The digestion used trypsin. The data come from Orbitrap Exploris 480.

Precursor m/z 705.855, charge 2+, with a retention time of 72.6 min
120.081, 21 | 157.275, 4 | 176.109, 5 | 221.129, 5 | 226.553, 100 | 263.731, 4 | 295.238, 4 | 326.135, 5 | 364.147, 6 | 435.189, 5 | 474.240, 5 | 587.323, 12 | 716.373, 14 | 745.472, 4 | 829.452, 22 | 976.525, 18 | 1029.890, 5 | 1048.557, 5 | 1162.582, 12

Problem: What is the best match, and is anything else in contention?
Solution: {"FTDAFLELQNGR": 0.99}

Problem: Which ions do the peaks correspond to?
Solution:
474.240  y4
587.323  y5
716.373  y6
829.452  y7
976.525  y8
1162.582  y10
364.147  b3
435.189  b4
221.129  a2
120.081  F immonium

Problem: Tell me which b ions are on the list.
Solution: b3 and b4.

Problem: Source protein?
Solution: Amino acid ABC transporter substrate-binding protein, PAAT family (Ferpe_1208, H9UCQ3), residues 169 to 180.

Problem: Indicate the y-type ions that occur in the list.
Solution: y4, y5, y6, y7, y8 and y10.

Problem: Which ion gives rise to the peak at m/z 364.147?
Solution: It is b3 at m/z 364.147: the first 3 residues (FTD), charge 1+.